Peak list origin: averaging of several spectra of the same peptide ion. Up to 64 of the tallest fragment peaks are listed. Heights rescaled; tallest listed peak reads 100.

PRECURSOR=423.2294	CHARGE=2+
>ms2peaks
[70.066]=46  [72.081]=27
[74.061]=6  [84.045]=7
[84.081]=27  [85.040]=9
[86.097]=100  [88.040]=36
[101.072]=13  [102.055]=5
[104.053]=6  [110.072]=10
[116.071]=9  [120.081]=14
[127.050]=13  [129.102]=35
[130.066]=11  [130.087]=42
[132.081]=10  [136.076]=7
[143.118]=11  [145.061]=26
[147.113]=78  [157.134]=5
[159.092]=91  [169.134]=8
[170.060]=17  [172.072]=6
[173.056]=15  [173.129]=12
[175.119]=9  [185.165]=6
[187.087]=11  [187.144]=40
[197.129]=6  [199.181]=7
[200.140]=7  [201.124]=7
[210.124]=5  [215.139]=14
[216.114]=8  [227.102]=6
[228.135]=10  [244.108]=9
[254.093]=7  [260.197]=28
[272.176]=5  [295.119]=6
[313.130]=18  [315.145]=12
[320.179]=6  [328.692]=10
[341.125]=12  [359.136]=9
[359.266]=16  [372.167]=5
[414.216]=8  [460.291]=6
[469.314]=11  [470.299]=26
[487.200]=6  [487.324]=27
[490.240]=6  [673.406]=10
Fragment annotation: y1 147.113; y2 260.197; y3 359.266; y4 487.324; y5 673.406; b2 173.056; b3 359.136; b4 487.200; y1-H2O 129.102; y1-NH3 130.087; y4-H2O 469.314; y4-NH3 470.299; y5-NH3++ 328.692; b3-H2O 341.125; a1 88.040; a2 145.061; internal-QV-CO 200.140; internal-GW-CO 216.114; internal-QV 228.135; internal-GW 244.108; internal-WQ 315.145; internal-GWQ 372.167; internal-WQV 414.216; Imm-V 72.081; Imm-Q-NH3 84.045; Imm-K-NH3 84.081; Imm-L/I 86.097; Imm-Q 101.072; Imm-W 159.092
Ranked matches:
1. DGWQVIK (almost certain)
PTMs: none
Formula: C39H60N10O11
Calculated monoisotopic mass: 844.4443 Da

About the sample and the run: The sample is from Escherichia coli. Fragmented by HCD.